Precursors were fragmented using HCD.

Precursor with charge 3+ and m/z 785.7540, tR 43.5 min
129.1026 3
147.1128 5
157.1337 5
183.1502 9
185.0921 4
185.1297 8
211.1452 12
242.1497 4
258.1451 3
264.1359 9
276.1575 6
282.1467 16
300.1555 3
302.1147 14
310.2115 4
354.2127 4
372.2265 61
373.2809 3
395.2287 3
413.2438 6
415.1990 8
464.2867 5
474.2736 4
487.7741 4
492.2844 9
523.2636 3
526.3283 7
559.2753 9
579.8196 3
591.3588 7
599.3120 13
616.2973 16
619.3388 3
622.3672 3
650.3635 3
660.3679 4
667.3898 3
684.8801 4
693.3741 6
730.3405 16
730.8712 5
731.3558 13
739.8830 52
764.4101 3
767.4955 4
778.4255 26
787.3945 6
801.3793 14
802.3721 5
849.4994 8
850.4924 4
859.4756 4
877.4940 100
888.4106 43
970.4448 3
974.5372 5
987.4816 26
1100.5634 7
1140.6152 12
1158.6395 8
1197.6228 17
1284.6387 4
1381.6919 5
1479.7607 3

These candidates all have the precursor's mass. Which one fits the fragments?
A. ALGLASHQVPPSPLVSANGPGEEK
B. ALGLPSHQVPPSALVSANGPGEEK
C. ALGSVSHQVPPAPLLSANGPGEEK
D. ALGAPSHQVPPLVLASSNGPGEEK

Option: A; peptide: ALGLASHQVPPSPLVSANGPGEEK.

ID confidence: 99%
Assigned peaks:
  147.1128 y_1
  276.1575 y_2
  559.2753 y_5
  616.2973 y_6
  730.3405 y_7
  801.3793 y_8
  888.4106 y_9
  987.4816 y_10
  1100.5634 y_11
  1197.6228 y_12
  599.3120 y_12++
  1284.6387 y_13
  1381.6919 y_14
  739.8830 y_15++
  185.1297 b_2
  242.1497 b_3
  650.3635 b_7
  778.4255 b_8
  877.4940 b_9
  974.5372 b_10
  487.7741 b_10++
  1158.6395 b_12
  579.8196 b_12++
  684.8801 b_14++
  129.1026 y_1-H2O
  258.1451 y_2-H2O
  970.4448 y_10-NH3
  730.8712 y_15-H2O++
  859.4756 b_9-H2O
  1140.6152 b_12-H2O
  619.3388 b_13-H2O++
  157.1337 a_2
  622.3672 a_7
  849.4994 a_9
  183.1502 internal PL-CO
  185.0921 internal PS
  211.1452 internal PL
  264.1359 internal PPS-H2O
  282.1467 internal PPS
  310.2115 internal PLV
  395.2287 internal PSPL
  492.2844 internal PPSPL